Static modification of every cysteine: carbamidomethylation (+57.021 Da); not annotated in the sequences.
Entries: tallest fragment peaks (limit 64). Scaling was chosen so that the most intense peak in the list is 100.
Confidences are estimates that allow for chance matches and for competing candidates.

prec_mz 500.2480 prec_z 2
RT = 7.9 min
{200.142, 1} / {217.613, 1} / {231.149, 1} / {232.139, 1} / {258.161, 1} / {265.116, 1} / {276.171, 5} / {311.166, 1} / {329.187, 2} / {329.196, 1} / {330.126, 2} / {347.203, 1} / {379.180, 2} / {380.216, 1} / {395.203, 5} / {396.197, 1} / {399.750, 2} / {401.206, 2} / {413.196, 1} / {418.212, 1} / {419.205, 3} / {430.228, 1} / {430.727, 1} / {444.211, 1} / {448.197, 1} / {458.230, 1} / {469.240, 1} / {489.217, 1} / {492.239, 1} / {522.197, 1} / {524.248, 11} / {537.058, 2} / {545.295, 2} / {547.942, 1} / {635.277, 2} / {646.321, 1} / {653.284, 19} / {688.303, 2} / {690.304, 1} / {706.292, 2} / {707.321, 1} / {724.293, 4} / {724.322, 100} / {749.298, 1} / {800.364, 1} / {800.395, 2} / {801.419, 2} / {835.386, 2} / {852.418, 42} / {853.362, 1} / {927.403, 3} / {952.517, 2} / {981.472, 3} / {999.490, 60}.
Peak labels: 232.139 -> y2, 258.161 -> b2-H2O, 276.171 -> b2, 329.196 -> b3-H2O, 330.126 -> int(AEE), 347.203 -> b3, 395.203 -> y3, 413.196 -> b7 2+, 524.248 -> y4, 635.277 -> y5-H2O, 653.284 -> y5, 724.322 -> y6, 835.386 -> y7-NH3, 852.418 -> y7, 999.490 -> precursor
Proposed peptides:
1. FKAEEYGR (0.99)
Elemental formula: C45H66N12O14; Calculated monoisotopic mass: 998.4821 Da; Bonds covered: 7 of 7; From protein: ATP synthase gamma chain (atpG, B2UNX5); Species: Akkermansia muciniphila; Precursor neutral mass: 998.481 Da

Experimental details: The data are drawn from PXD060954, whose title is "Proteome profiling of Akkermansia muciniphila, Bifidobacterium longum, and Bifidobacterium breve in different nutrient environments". Derived from Akkermansia muciniphila ATCC BAA-835. Experimental condition: strain: ATCC BAA-835; treatment: monoculture; medium: BHI base medium; material: cell pellet; time: 24 h. The protein sample was treated with trypsin for digestion. The spectra were recorded on timsTOF Pro.